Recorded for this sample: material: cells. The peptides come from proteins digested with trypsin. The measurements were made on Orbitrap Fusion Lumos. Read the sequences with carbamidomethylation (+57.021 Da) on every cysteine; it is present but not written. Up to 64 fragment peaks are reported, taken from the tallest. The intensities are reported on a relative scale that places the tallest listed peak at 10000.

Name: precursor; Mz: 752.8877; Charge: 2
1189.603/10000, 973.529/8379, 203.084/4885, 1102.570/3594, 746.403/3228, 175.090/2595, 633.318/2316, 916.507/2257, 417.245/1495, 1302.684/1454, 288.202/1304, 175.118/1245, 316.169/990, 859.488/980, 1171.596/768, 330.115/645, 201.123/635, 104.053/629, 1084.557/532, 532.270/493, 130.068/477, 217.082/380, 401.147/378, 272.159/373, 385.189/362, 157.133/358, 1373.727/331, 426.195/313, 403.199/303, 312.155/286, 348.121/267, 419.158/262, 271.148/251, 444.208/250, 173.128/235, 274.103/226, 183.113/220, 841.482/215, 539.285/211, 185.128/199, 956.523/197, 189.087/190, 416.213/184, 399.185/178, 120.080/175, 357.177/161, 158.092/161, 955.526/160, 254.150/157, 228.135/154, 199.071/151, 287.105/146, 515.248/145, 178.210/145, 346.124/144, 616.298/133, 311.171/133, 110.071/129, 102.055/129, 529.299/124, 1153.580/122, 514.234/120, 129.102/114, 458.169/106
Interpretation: MAISEGGLLTDEIR
Probability: 99%
Could also be: nothing close
Modifications: none
Molecular formula: C63H109N17O23S
Calculated monoisotopic mass: 1503.7603 Da
Error: +0.4 ppm
Matched intensity: 91%
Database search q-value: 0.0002
Marked peaks: 1189.603 is y11+, 973.529 is y9+, 203.084 is b2+, 1102.570 is y10+, 746.403 is y6+, 175.090 is a2+, 633.318 is y5+, 916.507 is y8+, 417.245 is y3+, 1302.684 is y12+, 288.202 is y2+, 175.118 is y1+, 316.169 is b3+, 859.488 is y7+, 1171.596 is y11-H2O+, 201.123 is int. IS, 104.053 is immonium M, 1084.557 is y10-H2O+, 532.270 is y4+, 217.082 is int. SE, 272.159 is int. AIS, 385.189 is b4-H2O+, 157.133 is int. AI-CO, 1373.727 is y13+, 403.199 is b4+, 173.128 is int. IS-CO, 274.103 is int. SEG, 183.113 is int. IS-H2O, 841.482 is y7-H2O+, 185.128 is int. AI, 189.087 is int. SE-CO, 357.177 is int. EGGL, 158.092 is y1-NH3+, 955.526 is y9-H2O+, 254.150 is int. AIS-H2O, 228.135 is int. GGL, 199.071 is int. SE-H2O, 515.248 is y4-NH3+, 346.124 is int. TDE, 616.298 is y5-NH3+, 102.055 is immonium E, 514.234 is b5-H2O+